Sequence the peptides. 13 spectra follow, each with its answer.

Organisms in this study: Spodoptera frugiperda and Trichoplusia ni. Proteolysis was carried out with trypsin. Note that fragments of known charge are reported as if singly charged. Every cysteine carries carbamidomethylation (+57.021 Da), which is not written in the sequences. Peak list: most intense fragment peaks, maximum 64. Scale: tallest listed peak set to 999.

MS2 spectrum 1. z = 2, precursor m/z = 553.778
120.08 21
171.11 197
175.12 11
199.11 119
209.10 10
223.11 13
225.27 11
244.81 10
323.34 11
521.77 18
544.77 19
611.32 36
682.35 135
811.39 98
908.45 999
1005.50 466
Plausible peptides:
1. TPPEAATTYR (0.99)
Fragment assignments:
mz,ion
171.11,a2
175.12,y1
199.11,b2
544.77,precursor-H2O 2+
611.32,y5
682.35,y6
811.39,y7
908.45,y8
1005.50,y9

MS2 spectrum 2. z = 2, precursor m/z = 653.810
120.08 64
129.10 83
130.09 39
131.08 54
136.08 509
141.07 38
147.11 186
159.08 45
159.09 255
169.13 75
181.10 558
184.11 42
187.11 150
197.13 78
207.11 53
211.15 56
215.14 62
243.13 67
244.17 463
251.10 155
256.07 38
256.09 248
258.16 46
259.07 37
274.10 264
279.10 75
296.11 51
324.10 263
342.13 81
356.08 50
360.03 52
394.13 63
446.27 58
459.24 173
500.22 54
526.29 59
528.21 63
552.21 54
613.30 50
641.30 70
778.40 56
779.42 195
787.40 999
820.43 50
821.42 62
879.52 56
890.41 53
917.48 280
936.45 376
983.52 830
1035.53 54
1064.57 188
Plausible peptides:
1. YCPVPEDWLK (0.90)
Fragment assignments:
mz,ion
129.10,y1-H2O
130.09,y1-NH3
136.08,imm Y
147.11,y1
159.09,imm W
296.11,a2
324.10,b2
342.13,PED internal
446.27,y3
641.30,PEDWL internal
787.40,y6
983.52,y8

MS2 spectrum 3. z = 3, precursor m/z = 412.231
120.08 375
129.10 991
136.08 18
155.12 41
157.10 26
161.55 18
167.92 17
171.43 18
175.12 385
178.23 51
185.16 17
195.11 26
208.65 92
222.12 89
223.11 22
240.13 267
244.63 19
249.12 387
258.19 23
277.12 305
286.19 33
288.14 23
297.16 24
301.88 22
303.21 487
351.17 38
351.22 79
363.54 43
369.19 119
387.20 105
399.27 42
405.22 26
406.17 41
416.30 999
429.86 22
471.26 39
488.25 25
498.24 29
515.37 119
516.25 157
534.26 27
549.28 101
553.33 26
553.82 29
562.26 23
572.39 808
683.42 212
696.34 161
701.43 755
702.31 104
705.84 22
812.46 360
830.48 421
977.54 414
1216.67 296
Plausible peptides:
1. EKFEEGVIKR (0.99)
Fragment assignments:
mz,ion
120.08,imm F
129.10,GV-CO internal
157.10,GV internal
175.12,y1
208.65,y3 2+
240.13,b2-H2O
249.12,FE-CO internal
258.19,y4 2+
277.12,FE internal
286.19,y2-NH3
303.21,y2
351.22,y6 2+
387.20,b3-H2O
399.27,y3-NH3
405.22,b3
416.30,y3
515.37,y4
516.25,b4-H2O
534.26,b4
553.33,y9 2+
572.39,y5
683.42,y6-H2O
701.43,y6
702.31,b6-H2O
812.46,y7-H2O
830.48,y7
977.54,y8

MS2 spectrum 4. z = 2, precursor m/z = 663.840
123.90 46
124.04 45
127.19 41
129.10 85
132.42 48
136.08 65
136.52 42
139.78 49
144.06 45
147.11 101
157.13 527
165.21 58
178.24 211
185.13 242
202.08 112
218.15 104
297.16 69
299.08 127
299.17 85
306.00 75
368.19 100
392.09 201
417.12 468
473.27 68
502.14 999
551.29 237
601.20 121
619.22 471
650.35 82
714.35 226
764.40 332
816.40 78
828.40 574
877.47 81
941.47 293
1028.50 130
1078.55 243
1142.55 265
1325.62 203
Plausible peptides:
1. ALNSLNYSM(+15.99)VAK (0.99)
Fragment assignments:
mz,ion
129.10,y1-H2O
136.08,imm Y
147.11,y1
157.13,a2
185.13,b2
202.08,NS internal
218.15,y2
299.17,b3
368.19,b4-H2O
551.29,y5
650.35,y6-CH4SO
714.35,y6
764.40,y7-CH4SO
828.40,y7
877.47,y8-CH4SO
941.47,y8
1028.50,y9
1078.55,y10-CH4SO
1142.55,y10

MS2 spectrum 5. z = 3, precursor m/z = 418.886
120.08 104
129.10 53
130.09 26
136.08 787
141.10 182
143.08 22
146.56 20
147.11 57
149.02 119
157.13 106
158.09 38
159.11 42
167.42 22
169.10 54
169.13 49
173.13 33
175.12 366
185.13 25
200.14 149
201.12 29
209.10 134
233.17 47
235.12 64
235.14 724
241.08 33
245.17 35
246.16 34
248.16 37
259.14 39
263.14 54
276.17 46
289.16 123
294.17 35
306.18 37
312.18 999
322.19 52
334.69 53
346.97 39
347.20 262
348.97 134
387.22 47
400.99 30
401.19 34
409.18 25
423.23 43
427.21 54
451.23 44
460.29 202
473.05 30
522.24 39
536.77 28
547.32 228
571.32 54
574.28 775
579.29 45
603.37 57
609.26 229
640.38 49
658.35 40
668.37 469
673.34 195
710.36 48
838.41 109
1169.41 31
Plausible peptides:
1. AHLEQESLATR (0.99)
Fragment assignments:
mz,ion
158.09,y1-NH3
175.12,y1
209.10,b2
259.14,y2-NH3
276.17,y2
322.19,b3
347.20,y3
423.23,a4
451.23,b4
460.29,y4
547.32,y5
579.29,b5
658.35,y6-H2O

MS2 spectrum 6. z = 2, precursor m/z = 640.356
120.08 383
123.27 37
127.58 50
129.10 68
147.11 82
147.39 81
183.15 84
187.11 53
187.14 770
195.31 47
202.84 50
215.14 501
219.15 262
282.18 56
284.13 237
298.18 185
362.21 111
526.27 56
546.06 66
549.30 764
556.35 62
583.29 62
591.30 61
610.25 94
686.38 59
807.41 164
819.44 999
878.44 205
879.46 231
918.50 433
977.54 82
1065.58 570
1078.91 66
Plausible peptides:
1. TLFVGNVPFSAK (0.90)
Fragment assignments:
mz,ion
120.08,imm F
129.10,y1-H2O
147.11,y1
187.14,a2
215.14,b2
362.21,b3
549.30,y5
819.44,y8
918.50,y9
1065.58,y10

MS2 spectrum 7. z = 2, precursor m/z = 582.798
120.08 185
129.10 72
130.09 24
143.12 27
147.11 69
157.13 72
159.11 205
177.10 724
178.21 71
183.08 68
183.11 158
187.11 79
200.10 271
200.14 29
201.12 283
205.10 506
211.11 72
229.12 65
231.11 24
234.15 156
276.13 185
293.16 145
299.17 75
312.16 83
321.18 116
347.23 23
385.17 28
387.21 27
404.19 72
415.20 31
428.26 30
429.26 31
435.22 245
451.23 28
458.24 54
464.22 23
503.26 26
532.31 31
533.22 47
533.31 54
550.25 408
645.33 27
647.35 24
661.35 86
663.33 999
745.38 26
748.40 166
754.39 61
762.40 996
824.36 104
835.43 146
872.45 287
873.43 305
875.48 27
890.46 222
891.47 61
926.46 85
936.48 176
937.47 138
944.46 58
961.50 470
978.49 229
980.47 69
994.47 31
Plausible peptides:
1. EVTSTNWLSK (0.90)
Fragment assignments:
mz,ion
129.10,y1-H2O
130.09,y1-NH3
147.11,y1
201.12,a2
211.11,b2-H2O
229.12,b2
234.15,y2
312.16,b3-H2O
347.23,y3
533.31,y4
647.35,y5
748.40,y6
835.43,y7
936.48,y8

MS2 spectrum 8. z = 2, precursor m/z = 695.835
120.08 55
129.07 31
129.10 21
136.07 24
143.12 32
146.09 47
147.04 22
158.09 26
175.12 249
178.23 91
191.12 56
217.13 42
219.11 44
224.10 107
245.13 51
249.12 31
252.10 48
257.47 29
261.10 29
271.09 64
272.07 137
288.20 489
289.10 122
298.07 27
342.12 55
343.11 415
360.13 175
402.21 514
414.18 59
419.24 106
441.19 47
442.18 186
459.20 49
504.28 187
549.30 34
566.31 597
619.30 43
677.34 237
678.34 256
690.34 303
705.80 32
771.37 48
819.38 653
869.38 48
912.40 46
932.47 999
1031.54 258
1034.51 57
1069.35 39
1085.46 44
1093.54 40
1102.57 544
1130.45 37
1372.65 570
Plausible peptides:
1. QCAVLEADTDLR (0.99)
Fragment assignments:
mz,ion
158.09,y1-NH3
175.12,y1
261.10,a2
271.09,b2-H2O
272.07,b2-NH3
288.20,y2
289.10,b2
342.12,b3-H2O
343.11,b3-NH3
360.13,b3
441.19,b4-H2O
442.18,b4-NH3
459.20,b4
504.28,y4
619.30,y5
690.34,y6
819.38,y7
869.38,b8-H2O
932.47,y8
1031.54,y9
1085.46,b10-H2O
1102.57,y10

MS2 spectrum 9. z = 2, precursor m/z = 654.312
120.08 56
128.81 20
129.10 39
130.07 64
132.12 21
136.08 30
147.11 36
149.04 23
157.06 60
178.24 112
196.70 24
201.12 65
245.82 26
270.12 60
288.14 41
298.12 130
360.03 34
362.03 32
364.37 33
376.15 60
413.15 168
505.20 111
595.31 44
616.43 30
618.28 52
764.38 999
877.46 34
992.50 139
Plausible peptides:
1. EWDIPYDELK (0.90)
Fragment assignments:
mz,ion
129.10,y1-H2O
136.08,imm Y
147.11,y1
288.14,a2
298.12,b2-H2O
376.15,PYD internal
413.15,b3-H2O
505.20,PYDE internal
618.28,PYDEL internal
764.38,y6
877.46,y7
992.50,y8

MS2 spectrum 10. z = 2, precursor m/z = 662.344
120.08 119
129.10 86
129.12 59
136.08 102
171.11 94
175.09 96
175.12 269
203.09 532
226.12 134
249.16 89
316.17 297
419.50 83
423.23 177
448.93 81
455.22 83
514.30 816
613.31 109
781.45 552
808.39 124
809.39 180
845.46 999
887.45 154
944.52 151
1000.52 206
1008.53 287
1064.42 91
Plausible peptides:
1. MAIYPM(+15.99)LLAER (0.90)
Fragment assignments:
mz,ion
136.08,imm Y
175.09,a2
175.12,y1
203.09,b2
316.17,b3
423.23,y7 2+
845.46,y7
944.52,y8-CH4SO
1008.53,y8

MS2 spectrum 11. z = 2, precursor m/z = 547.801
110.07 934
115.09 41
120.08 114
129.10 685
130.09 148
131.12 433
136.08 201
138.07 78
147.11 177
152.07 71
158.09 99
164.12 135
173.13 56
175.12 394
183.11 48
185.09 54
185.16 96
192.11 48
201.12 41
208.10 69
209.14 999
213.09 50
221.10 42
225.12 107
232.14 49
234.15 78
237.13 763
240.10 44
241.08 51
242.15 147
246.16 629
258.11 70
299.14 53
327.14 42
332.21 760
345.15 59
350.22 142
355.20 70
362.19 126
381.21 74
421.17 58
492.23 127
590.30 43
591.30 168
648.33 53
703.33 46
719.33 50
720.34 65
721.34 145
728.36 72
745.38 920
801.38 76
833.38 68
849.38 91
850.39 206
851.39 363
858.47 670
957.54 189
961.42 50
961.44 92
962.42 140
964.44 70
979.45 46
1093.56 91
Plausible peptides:
1. HVIPSVASER (0.99)
Fragment assignments:
mz,ion
110.07,imm H
158.09,y1-NH3
175.12,y1
185.09,PS internal
209.14,a2
237.13,b2
332.21,b3-H2O
350.22,b3
355.20,PSVA internal
648.33,y6
728.36,y7-NH3
745.38,y7
858.47,y8
957.54,y9

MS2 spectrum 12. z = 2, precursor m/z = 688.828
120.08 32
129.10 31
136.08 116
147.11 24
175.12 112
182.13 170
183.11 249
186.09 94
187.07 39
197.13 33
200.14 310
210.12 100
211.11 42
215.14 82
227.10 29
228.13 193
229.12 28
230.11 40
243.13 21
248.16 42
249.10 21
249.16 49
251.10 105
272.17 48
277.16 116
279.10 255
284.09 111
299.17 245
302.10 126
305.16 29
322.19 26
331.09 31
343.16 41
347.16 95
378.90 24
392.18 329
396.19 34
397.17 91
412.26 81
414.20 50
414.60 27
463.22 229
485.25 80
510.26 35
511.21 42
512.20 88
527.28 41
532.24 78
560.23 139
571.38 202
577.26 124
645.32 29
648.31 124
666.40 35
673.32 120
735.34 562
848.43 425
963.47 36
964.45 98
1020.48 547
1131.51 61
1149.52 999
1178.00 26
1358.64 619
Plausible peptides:
1. QVEGDISYYFR (0.99)
Fragment assignments:
mz,ion
120.08,imm F
136.08,imm Y
175.12,y1
187.07,EG internal
200.14,a2
210.12,b2-H2O
211.11,b2-NH3
228.13,b2
229.12,VE internal
251.10,SY internal
284.09,EGD-H2O internal
302.10,EGD internal
305.16,y2-NH3
322.19,y2
396.19,b4-H2O
397.17,b4-NH3
414.20,b4
485.25,y3
511.21,b5-H2O
512.20,b5-NH3
648.31,y4
735.34,y5
848.43,y6
963.47,y7
1020.48,y8
1131.51,y9-H2O
1149.52,y9

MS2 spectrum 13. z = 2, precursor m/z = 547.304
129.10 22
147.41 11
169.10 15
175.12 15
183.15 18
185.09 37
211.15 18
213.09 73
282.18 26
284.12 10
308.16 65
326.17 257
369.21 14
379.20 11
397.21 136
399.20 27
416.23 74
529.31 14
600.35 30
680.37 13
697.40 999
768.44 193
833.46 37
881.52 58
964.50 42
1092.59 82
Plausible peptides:
1. DPLAPALPGSR (0.99)
Fragment assignments:
mz,ion
169.10,AP internal
175.12,y1
183.15,PL-CO internal
185.09,a2
211.15,PL internal
213.09,b2
282.18,PLA internal
308.16,b3-H2O
326.17,b3
369.21,a4
379.20,b4-H2O
397.21,b4
399.20,y4-NH3
416.23,y4
529.31,y5
600.35,y6
680.37,y7-NH3
697.40,y7
768.44,y8
881.52,y9